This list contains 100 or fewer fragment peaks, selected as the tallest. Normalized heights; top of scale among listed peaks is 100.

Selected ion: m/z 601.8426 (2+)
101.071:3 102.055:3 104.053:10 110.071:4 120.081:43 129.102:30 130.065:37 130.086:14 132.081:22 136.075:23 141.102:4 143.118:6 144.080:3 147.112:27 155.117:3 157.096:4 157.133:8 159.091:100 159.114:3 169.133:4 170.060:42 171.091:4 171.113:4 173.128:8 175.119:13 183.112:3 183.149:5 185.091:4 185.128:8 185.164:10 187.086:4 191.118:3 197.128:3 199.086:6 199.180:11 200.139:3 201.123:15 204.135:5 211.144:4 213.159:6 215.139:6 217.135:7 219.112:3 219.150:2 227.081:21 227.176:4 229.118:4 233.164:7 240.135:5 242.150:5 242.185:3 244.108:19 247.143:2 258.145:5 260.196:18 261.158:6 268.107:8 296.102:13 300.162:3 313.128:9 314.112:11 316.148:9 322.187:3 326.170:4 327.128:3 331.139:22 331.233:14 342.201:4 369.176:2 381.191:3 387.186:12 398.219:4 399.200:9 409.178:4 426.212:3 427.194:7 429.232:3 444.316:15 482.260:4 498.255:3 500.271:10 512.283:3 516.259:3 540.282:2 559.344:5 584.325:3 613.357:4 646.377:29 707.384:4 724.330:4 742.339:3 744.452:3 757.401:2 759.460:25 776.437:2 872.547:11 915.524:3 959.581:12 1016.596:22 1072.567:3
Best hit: WGSLISDLALK (confidence 99%)
Modifications: none | Formula: C56H91N13O16 | Calculated monoisotopic mass: 1201.6707 Da | Precursor error: -0.0 ppm | Explained intensity: 43% | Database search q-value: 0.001 | Observed mass: 1201.671 Da
Ion assignments:
129.102: y1-H2O
130.086: y1-NH3
147.112: y1
159.091: imm(W)
240.135: internal GSL-H2O
242.185: y2-H2O
244.108: b2
258.145: internal GSL
260.196: y2
313.128: b3-H2O
316.148: internal ISD
331.139: b3
331.233: y3
387.186: internal SDLA
426.212: b4-H2O
429.232: internal LISD
444.316: y4
559.344: y5
646.377: y6
759.460: y7
872.547: y8
959.581: y9
1016.596: y10

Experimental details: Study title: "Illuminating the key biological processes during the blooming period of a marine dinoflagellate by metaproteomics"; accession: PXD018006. Biological source: Prorocentrum donghaiense. Conditions of this sample: material: cells (field phytoplankton); setting: coastal sea, dinoflagellate bloom area; extract: tryptic peptides, high-pH reversed-phase fraction. Enzymatic digestion was performed using trypsin. Fragmentation: HCD; instrument: Q Exactive HF.